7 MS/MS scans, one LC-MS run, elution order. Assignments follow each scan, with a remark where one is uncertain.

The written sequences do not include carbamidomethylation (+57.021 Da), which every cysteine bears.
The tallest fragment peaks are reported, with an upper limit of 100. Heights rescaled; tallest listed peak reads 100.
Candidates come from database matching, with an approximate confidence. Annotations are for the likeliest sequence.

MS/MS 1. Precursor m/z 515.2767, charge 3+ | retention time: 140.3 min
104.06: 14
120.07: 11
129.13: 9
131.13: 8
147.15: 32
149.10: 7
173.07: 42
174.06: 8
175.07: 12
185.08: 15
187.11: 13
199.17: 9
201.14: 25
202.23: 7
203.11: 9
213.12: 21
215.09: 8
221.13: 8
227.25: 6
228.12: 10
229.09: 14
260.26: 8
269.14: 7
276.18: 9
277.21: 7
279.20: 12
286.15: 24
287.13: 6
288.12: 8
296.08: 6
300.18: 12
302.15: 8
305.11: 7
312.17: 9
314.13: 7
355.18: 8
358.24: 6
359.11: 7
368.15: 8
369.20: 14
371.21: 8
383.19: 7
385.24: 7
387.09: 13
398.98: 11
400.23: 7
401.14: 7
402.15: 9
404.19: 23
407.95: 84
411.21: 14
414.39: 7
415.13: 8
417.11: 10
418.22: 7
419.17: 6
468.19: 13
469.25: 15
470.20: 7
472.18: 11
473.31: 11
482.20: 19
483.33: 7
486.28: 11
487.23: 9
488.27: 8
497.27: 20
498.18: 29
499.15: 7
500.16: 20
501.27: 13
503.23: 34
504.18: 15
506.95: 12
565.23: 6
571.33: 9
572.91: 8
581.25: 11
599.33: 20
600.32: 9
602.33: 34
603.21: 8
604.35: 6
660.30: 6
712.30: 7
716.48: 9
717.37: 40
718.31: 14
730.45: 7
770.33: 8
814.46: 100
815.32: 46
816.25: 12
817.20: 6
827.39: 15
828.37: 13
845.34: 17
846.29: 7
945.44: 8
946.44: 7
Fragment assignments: 175.07 (y1 +R) | 276.18 (y2 +T) | 404.19 (y3 +Q) | 503.23 (y4 +V) | 602.33 (y5 +V) | 717.37 (y6 +D) | 814.46 (y7 +P) | 407.95 (y7(2+)) | 945.44 (y8 +M) | 473.31 (y8(2+)) | 201.14 (b2 +SL) | 314.13 (b3 +I) | 500.16 (b5 +DA) | 599.33 (b6 +V) | 730.45 (b7 +M) | 827.39 (b8 +P) | 486.28 (y4-17) | 411.21 (b4-18) | 482.20 (b5-18) | 712.30 (b7-18) | 173.07 (a2) | 286.15 (a3) | 472.18 (b9(2+) or a5) | 104.06 (imm. M) | 483.33 (b5-18+i) | 504.18 (y4+i) | 600.32 (b6+i) | 603.21 (y5+i) | 718.31 (y6+i) | 815.32 (y7+i)
Best match: SLIDAVMPDVVQTR
ID confidence: 99%
Lower-ranked matches: none
Elemental formula: C66H114N18O22S
Bond coverage: 11 of 13
Neutral mass: 1542.808 Da

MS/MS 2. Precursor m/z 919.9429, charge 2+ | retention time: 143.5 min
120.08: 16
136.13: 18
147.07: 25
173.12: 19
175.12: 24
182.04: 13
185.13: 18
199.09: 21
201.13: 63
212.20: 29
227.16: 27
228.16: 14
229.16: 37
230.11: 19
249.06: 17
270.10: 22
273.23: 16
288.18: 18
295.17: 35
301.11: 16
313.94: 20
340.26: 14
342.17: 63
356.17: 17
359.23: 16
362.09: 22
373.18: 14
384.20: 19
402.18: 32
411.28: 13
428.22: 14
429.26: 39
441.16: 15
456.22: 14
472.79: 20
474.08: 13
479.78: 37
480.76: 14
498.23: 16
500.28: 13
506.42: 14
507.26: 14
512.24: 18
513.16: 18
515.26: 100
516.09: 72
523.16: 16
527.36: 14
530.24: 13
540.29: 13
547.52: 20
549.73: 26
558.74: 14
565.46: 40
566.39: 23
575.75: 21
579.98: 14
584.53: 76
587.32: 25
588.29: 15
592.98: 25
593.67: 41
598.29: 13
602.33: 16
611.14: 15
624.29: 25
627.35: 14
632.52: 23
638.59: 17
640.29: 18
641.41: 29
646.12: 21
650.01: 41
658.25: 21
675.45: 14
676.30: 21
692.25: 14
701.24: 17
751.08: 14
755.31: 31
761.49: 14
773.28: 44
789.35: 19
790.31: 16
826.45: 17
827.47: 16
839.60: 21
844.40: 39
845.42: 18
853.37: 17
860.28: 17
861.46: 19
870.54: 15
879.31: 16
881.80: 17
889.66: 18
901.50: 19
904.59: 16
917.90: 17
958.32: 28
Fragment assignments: 182.04 (y1 +Y) | 295.17 (y2 +I) | 173.12 (b2 +AT) | 230.11 (b3 +G) | 301.11 (b4 +A) | 402.18 (b5 +T) | 530.24 (b6 +Q) | 658.25 (b7 +Q) | 773.28 (b8 +D) | 844.40 (b9 +A) | 958.32 (b10 +N) | 384.20 (b5-18) | 512.24 (b6-18) | 640.29 (b7-18) | 755.31 (b8-18) | 136.13 (imm. Y) | 845.42 (b9+i)
Best match: ATGATQQDANASSLLDIY
ID confidence: 99%
Lower-ranked matches: none
Elemental formula: C77H123N21O31
Bond coverage: 11 of 17
Neutral mass: 1837.871 Da

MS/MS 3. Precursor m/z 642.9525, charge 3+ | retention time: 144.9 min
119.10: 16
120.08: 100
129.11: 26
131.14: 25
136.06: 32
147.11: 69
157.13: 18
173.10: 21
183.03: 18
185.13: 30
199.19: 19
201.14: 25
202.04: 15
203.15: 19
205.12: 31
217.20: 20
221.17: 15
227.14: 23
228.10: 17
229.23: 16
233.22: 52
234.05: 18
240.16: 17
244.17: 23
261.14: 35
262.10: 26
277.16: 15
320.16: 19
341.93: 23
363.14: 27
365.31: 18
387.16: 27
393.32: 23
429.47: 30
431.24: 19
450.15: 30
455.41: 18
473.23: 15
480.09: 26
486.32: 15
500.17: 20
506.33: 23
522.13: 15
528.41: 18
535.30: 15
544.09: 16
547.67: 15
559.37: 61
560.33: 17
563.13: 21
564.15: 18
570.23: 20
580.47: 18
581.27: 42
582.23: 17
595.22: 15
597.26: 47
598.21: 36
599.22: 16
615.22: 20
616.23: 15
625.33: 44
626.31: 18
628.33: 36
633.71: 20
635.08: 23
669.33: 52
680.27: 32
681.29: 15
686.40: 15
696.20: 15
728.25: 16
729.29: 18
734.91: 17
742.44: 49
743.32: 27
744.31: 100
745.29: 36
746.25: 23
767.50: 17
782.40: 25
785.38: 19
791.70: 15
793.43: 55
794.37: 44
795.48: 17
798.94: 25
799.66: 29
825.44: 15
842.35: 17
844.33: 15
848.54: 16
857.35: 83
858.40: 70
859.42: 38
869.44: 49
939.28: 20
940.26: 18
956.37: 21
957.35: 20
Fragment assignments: 147.11 (y1 +K) | 363.14 (y3 +TD) | 450.15 (y4 +S) | 597.26 (y5 +F) | 744.31 (y6 +M[+15.9949]) | 857.35 (y7 +I) | 581.27 (b5) | 728.25 (b6 +F) | 842.35 (b8 +GG) | 956.37 (b9 +N) | 535.30 (b10(2+) +I) | 782.40 (b14(2+)) | 129.11 (y1-18) | 563.13 (b5-18) | 262.10 (y2 or b2) | 120.08 (imm. F) | 582.23 (b5+i) | 745.29 (y6+i)
Best match: TCGFDFGGNIIM[+15.9949]FSTDK picked at isotope +1
ID confidence: 99%
Lower-ranked matches: none
Elemental formula: C84H124N20O28S2
Bond coverage: 10 of 16
Protein: Eukaryotic translation initiation factor 3 subunit I (Eif3i, Q9QZD9)
Neutral mass: 1925.836 Da (M+1 peak)

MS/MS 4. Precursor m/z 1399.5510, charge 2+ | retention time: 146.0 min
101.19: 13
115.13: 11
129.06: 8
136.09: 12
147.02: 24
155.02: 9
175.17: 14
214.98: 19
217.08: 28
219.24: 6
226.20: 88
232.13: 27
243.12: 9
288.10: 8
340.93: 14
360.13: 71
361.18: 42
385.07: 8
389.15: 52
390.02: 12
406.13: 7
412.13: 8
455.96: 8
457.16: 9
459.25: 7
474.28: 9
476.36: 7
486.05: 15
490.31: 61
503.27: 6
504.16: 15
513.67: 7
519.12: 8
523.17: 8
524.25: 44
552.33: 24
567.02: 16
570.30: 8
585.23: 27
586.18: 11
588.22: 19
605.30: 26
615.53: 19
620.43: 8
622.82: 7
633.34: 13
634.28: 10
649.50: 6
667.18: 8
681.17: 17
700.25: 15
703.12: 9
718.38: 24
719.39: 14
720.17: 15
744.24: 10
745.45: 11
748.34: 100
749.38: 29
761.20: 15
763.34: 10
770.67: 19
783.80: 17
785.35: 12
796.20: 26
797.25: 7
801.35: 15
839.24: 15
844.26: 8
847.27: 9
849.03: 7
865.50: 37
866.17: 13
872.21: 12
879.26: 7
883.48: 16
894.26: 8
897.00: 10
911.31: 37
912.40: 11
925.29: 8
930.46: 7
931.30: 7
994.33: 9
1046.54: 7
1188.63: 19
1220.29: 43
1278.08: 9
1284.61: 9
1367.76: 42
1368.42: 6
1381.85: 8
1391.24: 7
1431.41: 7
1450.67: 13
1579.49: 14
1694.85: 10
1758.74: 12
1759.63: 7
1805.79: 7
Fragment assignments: 175.17 (y1 +R) | 232.13 (y2 +G) | 490.31 (y4 +EE) | 605.30 (y5 +D) | 718.38 (y6 +L) | 865.50 (y7 +M[+15.9949]) | 994.33 (y8 +E) | 1367.76 (y11 +EDE) | 1758.74 (y14 +DEF) | 1220.29 (y19(2+)) | 360.13 (b3 +PFD) | 457.16 (b4 +P) | 585.23 (b5 +Q) | 748.34 (b6 +Y) | 911.31 (b7 +Y) | 1284.61 (b10 +EDE) | 588.22 (y5-17) | 700.25 (y6-18) | 847.27 (y7-18) | 217.08 (a2) | 883.48 (a7) | 136.09 (imm. Y) | 586.18 (b5+i) | 719.39 (y6+i) | 749.38 (b6+i) | 912.40 (b7+i) | 1759.63 (y14+i)
Best match: PFDPQYYEDEFEDEEM[+15.9949]LDEEGR
ID confidence: 99%
Lower-ranked matches: none
Elemental formula: C121H164N26O49S
Bond coverage: 15 of 21
Protein: RNA polymerase-associated protein LEO1 (Leo1, Q5XJE5)
Neutral mass: 2797.087 Da

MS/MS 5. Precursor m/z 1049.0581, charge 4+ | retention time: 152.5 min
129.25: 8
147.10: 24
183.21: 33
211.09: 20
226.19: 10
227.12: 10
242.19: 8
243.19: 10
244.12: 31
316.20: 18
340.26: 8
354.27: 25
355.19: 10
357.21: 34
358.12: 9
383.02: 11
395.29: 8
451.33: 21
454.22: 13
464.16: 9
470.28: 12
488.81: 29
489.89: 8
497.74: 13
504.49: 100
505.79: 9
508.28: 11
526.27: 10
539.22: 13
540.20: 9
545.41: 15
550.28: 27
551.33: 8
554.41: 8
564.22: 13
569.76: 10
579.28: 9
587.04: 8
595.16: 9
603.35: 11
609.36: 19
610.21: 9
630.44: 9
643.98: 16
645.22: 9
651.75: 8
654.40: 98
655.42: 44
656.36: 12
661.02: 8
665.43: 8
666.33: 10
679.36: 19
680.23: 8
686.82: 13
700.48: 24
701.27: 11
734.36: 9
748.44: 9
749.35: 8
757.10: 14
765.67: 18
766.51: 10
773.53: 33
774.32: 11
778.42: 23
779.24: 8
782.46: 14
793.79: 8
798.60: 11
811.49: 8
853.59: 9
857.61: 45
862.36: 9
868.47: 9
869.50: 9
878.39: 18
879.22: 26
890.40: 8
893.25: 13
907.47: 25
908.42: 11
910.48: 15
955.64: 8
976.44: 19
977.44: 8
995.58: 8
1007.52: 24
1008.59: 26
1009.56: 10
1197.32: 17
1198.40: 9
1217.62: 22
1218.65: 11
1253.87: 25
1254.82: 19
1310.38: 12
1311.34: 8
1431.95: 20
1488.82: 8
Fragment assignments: 147.10 (y1 +K) | 654.40 (y6) | 782.46 (y7 +Q) | 853.59 (y8 +A) | 910.48 (y9 +G) | 1007.52 (y10 +P) | 504.49 (y10(2+)) | 1217.62 (y12 +PL) | 609.36 (y12(2+)) | 451.33 (b4) | 226.19 (b4(2+)) | 550.28 (b5 +V) | 679.36 (b6 +E) | 340.26 (b6(2+)) | 778.42 (b7 +V) | 907.47 (b8 +E) | 454.22 (b8(2+)) | 497.74 (b9(2+) +S) | 554.41 (b10(2+) +I) | 765.67 (b14(2+)) | 1197.32 (b22(2+)) | 1253.87 (b23(2+) +L) | 1310.38 (b24(2+) +I) | 1431.95 (b26(2+) +QD) | 129.25 (y1-18) | 242.19 (y2-18) | 243.19 (y2-17) | 890.40 (b8-17) | 976.44 (b9-18) | 551.33 (b5+i) | 655.42 (y6+i) | 680.23 (b6+i) | 779.24 (b7+i) | 908.42 (b8+i) | 1218.65 (y12+i)
Best match: NAQHVEVESIPLPDM[+15.9949]PHAPSNILIQDIPLPGAQPPSILK picked at isotope +1
ID confidence: 75%
Lower-ranked matches: NAQHVEVESIPLPDM[+15.9949]PHAPSN[+0.9840]ILIQDIPLPGAQPPSILK (prob. 5%)
Neutral mass: 4192.203 Da (M+1 peak)

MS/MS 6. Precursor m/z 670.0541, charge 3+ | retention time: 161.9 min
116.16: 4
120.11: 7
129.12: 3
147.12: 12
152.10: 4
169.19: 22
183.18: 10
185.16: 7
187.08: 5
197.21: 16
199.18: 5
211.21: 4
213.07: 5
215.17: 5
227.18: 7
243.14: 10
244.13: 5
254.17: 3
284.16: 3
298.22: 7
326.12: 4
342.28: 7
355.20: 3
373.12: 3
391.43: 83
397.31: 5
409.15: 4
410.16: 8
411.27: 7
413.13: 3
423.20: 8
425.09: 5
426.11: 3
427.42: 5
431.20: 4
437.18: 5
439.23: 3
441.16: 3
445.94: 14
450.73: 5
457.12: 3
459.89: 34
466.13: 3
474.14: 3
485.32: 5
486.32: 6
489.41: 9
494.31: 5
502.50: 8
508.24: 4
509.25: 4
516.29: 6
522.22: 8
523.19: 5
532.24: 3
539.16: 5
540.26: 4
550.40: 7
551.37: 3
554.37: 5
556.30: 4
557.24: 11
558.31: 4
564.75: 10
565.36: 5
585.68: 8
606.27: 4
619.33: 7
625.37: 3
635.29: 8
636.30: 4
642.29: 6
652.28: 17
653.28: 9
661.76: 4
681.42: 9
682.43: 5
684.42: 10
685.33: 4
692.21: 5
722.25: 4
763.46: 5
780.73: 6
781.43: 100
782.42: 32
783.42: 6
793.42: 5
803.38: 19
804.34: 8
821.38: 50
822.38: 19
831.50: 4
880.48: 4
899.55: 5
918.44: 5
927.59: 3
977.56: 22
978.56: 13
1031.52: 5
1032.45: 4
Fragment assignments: 147.12 (y1 +K) | 684.42 (y6) | 781.43 (y7 +P) | 391.43 (y7(2+)) | 880.48 (y8 +V) | 977.56 (y9 +P) | 489.41 (y9(2+)) | 187.08 (b2 +EG) | 413.13 (b4 +LL) | 722.25 (b7 +HN[+0.9840]G) | 821.38 (b8 +V) | 918.44 (b9 +P) | 459.89 (b9(2+)) | 1031.52 (b10 +I) | 516.29 (b10(2+)) | 564.75 (b11(2+) +P) | 129.12 (y1-18) | 243.14 (y2-17) | 763.46 (y7-18) | 532.24 (b5-18) | 803.38 (b8-18) | 685.33 (y6+i) | 782.42 (y7+i) | 822.38 (b8+i) | 978.56 (y9+i) | 1032.45 (b10+i)
Best match: EGLLHN[+0.9840]GVPIPVPPLDVLK
ID confidence: 95%
Lower-ranked matches: none
Elemental formula: C94H154N22O26
Bond coverage: 10 of 18
Protein: Bromodomain and PHD finger-containing protein 3 (Brpf3, B2KF05)
Neutral mass: 2007.140 Da

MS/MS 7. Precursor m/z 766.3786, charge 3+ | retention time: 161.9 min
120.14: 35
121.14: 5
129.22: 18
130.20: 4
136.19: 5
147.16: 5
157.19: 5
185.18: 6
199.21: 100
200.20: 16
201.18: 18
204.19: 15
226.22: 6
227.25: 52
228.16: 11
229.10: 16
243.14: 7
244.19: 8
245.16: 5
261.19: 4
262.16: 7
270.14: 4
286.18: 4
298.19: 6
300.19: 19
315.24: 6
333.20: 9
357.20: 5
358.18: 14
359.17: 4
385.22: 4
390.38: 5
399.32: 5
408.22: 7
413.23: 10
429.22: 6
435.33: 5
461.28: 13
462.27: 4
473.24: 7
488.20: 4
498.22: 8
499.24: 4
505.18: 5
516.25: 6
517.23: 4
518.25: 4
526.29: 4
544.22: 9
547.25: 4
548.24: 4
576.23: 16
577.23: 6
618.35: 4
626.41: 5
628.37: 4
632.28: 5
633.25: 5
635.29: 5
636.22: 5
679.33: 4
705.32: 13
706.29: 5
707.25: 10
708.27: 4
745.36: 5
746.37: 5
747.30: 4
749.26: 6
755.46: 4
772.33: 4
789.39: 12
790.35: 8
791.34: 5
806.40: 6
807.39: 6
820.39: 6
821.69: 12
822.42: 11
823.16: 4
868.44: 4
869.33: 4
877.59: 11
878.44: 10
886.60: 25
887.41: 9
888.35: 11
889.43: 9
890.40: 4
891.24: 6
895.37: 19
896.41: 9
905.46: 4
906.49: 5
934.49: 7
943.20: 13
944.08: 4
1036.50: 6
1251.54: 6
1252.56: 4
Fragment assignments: 147.16 (y1 +K) | 204.19 (y2 +G) | 333.20 (y3 +E) | 461.28 (y4 +K) | 576.23 (y5 +D) | 705.32 (y6 +E) | 895.37 (y7 +W[+3.9949]) | 1251.54 (y10 +NEL) | 626.41 (y10(2+)) | 821.69 (y13(2+) +DYL) | 886.60 (y14(2+) +E) | 943.20 (y15(2+) +L) | 227.25 (b2 +IL) | 298.19 (b3 +A) | 413.23 (b4 +D) | 526.29 (b5 +L) | 877.59 (y14-18(2+)) | 199.21 (a2) | 136.19 (imm. Y) | 462.27 (y4+i) | 577.23 (y5+i) | 706.29 (y6+i) | 896.41 (y7+i) | 1252.56 (y10+i)
Best match: ILADLEDYLNELW[+3.9949]EDKEGK
ID confidence: 90%
Lower-ranked matches: none
Elemental formula: C102H157N23O37
Bond coverage: 13 of 18
Protein: Eukaryotic translation initiation factor 3 subunit C (Eif3c, Q8R1B4)
Neutral mass: 2296.114 Da

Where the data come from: The sample comes from Mus musculus. Digestion enzyme: trypsin. Method used for fragmentation: HCD. The fragment scans are low resolution (about ±0.5 m/z).